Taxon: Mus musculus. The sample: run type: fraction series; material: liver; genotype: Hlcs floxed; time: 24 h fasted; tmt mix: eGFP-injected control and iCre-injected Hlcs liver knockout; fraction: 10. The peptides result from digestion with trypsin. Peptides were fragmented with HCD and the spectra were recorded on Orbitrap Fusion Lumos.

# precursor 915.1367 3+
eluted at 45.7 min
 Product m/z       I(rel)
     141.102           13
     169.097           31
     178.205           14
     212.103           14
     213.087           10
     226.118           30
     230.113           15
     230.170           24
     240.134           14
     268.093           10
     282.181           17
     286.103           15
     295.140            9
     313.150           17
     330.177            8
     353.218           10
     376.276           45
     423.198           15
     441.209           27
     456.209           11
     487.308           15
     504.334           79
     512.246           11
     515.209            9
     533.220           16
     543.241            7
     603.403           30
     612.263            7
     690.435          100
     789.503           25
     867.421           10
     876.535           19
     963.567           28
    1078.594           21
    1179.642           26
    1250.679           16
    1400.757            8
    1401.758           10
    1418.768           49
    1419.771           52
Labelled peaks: 141.102 is int PA-28, 169.097 is int PA, 212.103 is int TQ-18, 226.118 is int PQ, 230.113 is int TQ, 230.170 is cleaved tag, 240.134 is int PAA, 282.181 is int PAI, 286.103 is b3-18, 295.140 is int PQS-18, 313.150 is int PQS, 353.218 is int PAIA, 376.276 is y1, 441.209 is int PQSQ, 456.209 is int PAATD, 487.308 is y2-17, 504.334 is y2, 515.209 is b5-18, 533.220 is b5, 543.241 is int PAATDS, 603.403 is y3, 612.263 is b6-18, 690.435 is y4, 789.503 is y5, 867.421 is b9-18, 876.535 is y6, 963.567 is y7, 1078.594 is y8, 1179.642 is y9, 1250.679 is y10, 1400.757 is y12-18, 1401.758 is y12-18 isotope, 1418.768 is y12, 1419.771 is y12 isotope
Best match: DSTQTPAIAPQSQPAATDSSVSVQK[TMT6plex] (very strong)
Mods: a TMT 6/10/11-plex tag on K25
Monoisotopic mass: 2742.3875 Da
Bond coverage: 12 of 24
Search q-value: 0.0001
Protein: Carnitine O-palmitoyltransferase 2, mitochondrial (Cpt2, P52825)
Position in protein: 390-414
Taxon: Mus musculus
Residues whose order the peaks leave open: D1-T5, P6-Q13, P14-A15